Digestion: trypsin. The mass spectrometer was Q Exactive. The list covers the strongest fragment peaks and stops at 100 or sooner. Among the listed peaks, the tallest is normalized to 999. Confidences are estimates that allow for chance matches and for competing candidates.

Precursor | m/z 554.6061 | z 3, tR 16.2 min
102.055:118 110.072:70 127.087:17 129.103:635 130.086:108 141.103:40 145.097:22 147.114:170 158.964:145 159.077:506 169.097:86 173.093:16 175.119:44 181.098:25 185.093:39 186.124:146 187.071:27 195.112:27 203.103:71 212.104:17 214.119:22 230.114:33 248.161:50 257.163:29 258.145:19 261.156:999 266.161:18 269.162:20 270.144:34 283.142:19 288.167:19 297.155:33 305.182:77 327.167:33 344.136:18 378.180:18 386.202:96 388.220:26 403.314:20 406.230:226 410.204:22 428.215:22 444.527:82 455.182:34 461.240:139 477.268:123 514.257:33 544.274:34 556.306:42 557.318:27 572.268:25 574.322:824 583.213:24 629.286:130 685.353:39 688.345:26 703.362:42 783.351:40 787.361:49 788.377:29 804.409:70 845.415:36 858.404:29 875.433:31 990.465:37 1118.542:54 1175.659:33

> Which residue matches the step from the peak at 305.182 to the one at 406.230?
The spacing comes out at 101.048. That corresponds to threonine (T), residue mass 101.048.

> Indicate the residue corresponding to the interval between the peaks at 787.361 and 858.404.
Gap of 71.043 observed, consistent with residue mass 71.037 for alanine (A).

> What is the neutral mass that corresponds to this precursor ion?
Subtract 1.00728 from the m/z and multiply the result by 3: 1660.796 Da.

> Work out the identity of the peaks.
{"y(1) +K": 147.114, "y(2) +T": 248.161, "y(3) +G": 305.182, "y(4) +T": 406.230, "y(5) +A": 477.268, "y(6) +P": 574.322, "y(7) +E": 703.362, "y(8) +T": 804.409, "y(10) +DA": 990.465, "y(12) +GA": 1118.542, "y(14)^2 +KE": 688.345, "b(2) +SA": 159.077, "b(3) +A": 230.114, "b(6) +GKE": 544.274, "b(9) +GAD": 787.361, "b(10) +A": 858.404, "y(1)-H2O": 129.103, "y(1)-NH3": 130.086, "y(4)-H2O": 388.220, "y(6)-H2O": 556.306, "y(7)-H2O": 685.353, "b(3)-H2O": 212.104, "int(PA-CO)": 141.103, "int(AT-CO)": 145.097, "int(PA)": 169.097, "int(AT)": 173.093, "int(GK)": 186.124, "int(EG)": 187.071, "int(AGK)": 257.163, "int(KE)": 258.145, "int(PAT)": 270.144, "int(PATG)": 327.167, "int(AGKE)": 386.202, "int(PATGT)": 428.215, "Imm-E": 102.055}

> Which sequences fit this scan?
SAAGKEGADATEPATGTK
Certainty: confident
Lower-ranked matches: none found

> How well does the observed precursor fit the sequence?
The computed m/z is 554.6041; the error is therefore +3.6 ppm.